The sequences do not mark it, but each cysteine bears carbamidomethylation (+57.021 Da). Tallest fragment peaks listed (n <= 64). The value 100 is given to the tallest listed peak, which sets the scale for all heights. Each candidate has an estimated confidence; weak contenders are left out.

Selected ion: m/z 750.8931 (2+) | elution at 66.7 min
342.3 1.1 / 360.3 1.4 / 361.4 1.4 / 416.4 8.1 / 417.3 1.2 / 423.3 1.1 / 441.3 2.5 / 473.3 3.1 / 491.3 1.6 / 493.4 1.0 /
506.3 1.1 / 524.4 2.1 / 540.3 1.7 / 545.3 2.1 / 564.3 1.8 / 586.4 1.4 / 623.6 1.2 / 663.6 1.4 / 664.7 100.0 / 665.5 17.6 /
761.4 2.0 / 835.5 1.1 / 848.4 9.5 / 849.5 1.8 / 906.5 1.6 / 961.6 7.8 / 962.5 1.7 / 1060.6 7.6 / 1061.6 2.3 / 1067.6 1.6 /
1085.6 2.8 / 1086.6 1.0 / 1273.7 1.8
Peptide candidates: {"VQNVVISESEPGSR": "very likely"}
Chemical formula: C62H105N19O24 | Explained intensity: 25% | Bonds covered: 5 of 13 | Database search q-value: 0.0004 | Protein: Pilus assembly protein PilO (B9G79_14190, A0A1Z3NB29) | Residues: 157-170 | Taxon: Bdellovibrio bacteriovorus | Observed mass: 1499.772 Da | Order not fixed by the main ion series: V1-V4, S7-S9, P11-R14
Assigned peaks:
416.4,y4
545.3,y5 +E
848.4,y8 +SES
961.6,y9 +I
1060.6,y10 +V
441.3,b4
1085.6,b10
417.3,y4 iso1
849.5,y8 iso1
962.5,y9 iso1
1061.6,y10 iso1
1086.6,b10 iso1

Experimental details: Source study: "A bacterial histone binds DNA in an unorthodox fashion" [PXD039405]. Sample details: organism: Bdellovibrio bacteriovorus; material: cells; extract: sucrose gradient top fraction (soluble cytosolic proteins); method: LTQ Orbitrap Velos, CID, 120 min stepped gradient. Digest: trypsin. Which fragmentation method? CID. Fragments were measured at unit resolution, so match them within 0.5 m/z.